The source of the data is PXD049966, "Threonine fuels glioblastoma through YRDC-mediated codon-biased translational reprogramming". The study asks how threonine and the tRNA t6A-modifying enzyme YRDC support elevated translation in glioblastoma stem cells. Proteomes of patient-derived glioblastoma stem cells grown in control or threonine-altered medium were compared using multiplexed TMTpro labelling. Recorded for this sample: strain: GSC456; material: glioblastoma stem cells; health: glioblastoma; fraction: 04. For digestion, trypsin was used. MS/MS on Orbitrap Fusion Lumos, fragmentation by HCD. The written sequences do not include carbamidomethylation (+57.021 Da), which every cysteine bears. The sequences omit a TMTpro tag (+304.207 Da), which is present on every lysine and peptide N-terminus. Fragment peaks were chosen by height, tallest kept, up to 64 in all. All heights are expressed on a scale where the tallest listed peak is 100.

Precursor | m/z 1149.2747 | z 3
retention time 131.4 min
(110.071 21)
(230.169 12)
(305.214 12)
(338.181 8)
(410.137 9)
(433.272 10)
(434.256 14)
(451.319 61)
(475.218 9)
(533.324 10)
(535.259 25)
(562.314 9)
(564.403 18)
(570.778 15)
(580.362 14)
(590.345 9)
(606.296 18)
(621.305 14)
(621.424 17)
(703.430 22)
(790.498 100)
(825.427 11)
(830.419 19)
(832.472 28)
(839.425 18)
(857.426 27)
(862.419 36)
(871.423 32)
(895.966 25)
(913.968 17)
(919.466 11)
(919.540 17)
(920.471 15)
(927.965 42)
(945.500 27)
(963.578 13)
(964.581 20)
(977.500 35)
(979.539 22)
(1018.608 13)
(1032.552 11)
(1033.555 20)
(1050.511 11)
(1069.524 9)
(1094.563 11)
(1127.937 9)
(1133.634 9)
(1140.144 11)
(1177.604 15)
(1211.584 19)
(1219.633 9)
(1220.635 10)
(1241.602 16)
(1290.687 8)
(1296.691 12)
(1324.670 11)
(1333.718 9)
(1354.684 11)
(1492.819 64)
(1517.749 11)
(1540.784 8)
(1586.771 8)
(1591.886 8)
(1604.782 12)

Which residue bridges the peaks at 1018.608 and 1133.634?
The observed gap, 115.026, agrees with the residue mass of aspartate (D), 115.027.

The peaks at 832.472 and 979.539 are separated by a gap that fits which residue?
The match is phenylalanine (F): gap 147.067, residue mass 147.068.

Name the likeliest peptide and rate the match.
EVGIEFM[+15.9949]DLYSHLVPVYDVEPLEK - near certain, 99%

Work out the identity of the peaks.
451.319: y(1)
580.362: y(2)
790.498: y(4)
919.540: y(5)
1018.608: y(6)
1133.634: y(7)
1296.691: y(8)
1492.819: y(10)
1591.886: y(11)
434.256: b(1)
533.324: b(2)
590.345: b(3)
703.430: b(4)
832.472: b(5)
979.539: b(6)
1241.602: b(8)
1354.684: b(9)
1517.749: b(10)
1604.782: b(11)
871.423: b(12)²⁺
927.965: b(13)²⁺
977.500: b(14)²⁺
1177.604: b(8)-CH4SO
1290.687: b(9)-CH4SO
1540.784: b(11)-CH4SO
1586.771: b(11)-H2O
862.419: b(12)-H2O²⁺
1127.937: p-CH4SO³⁺
338.181: SHL internal
410.137: FM[+15.9949]D internal
475.218: PVYD internal
110.071: immonium H
305.214: tag ion

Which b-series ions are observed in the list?
b1, b2, b3, b4, b5, b6, b8, b9, b10, b11, b12, b13 and b14.

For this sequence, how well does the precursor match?
The m/z calculates to 1149.2747, so the error is 0.0 ppm.